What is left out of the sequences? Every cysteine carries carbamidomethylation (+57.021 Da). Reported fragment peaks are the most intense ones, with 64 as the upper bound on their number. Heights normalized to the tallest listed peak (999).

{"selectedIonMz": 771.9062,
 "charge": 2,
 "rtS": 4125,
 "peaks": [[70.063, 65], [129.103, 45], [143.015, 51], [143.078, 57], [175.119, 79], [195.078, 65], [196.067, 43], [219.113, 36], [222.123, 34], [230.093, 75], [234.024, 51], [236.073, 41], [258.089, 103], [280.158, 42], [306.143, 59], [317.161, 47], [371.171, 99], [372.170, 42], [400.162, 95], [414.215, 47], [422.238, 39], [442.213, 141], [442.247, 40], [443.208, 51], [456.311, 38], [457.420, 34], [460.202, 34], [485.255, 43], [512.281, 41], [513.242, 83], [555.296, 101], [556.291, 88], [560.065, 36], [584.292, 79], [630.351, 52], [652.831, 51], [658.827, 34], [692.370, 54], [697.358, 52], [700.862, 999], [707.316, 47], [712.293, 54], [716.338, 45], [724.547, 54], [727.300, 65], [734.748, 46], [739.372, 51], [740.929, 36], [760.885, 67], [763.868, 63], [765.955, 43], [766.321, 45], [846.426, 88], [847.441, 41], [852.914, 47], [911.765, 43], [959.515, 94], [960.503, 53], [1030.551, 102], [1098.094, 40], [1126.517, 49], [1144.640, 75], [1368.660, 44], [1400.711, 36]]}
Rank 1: AAPCIALTDDAGLVR 90%
Modifications: only the fixed ones
Theoretical neutral mass: 1541.7872 Da
Precursor error: +6.9 ppm
Backbone bonds with an ion: 7 of 14
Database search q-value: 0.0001
Protein match: Actinobacteria/chloroflexi VLRF1 release factor domain-containing protein (HFX_2662, I3R7Y0)
Location: 133-147
Protein's organism: Haloferax mediterranei
Residues whose order the peaks leave open: P3-C4, T8-D9, D10-V14
Matched peaks:
| m/z | ion |
|---|---|
| 700.862 | y13^2+ |
| 442.213 | int. APCI |
| 258.089 | int. PC |
| 1030.551 | y10 |
| 555.296 | int. PCIAL |
| 371.171 | int. PCI |
| 400.162 | b4 |
| 959.515 | y9 |
| 556.291 | a6 |
| 846.426 | y8 |
| 513.242 | b5 |
| 584.292 | b6 |
| 175.119 | y1 |
| 230.093 | int. PC-CO |
| 70.063 | Imm-P |
| 143.078 | b2 |
| 630.351 | y6 |
| 697.358 | b7 |
| 1368.660 | b14 |
| 485.255 | a5 |
| 372.170 | a4 |
| 1400.711 | y13 |
| 222.123 | b3-H2O |

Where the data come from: Source organism: Haloferax mediterranei ATCC 33500. Experimental condition: strain: R-4 (ATCC 33500); material: membrane fraction (detergent micelles); genotype: wild type; treatment: anaerobic with 50 mM nitrate (denitrifying); time: 6 days anaerobic incubation; medium: 20% salt water with 0.5% yeast extract; extract: Triton X-100 solubilised membrane proteins; method: reversed-phase peptide LC, positive ESI QTOF, Auto MS/MS. Protease for the digest: trypsin. MS/MS fragmentation: CID.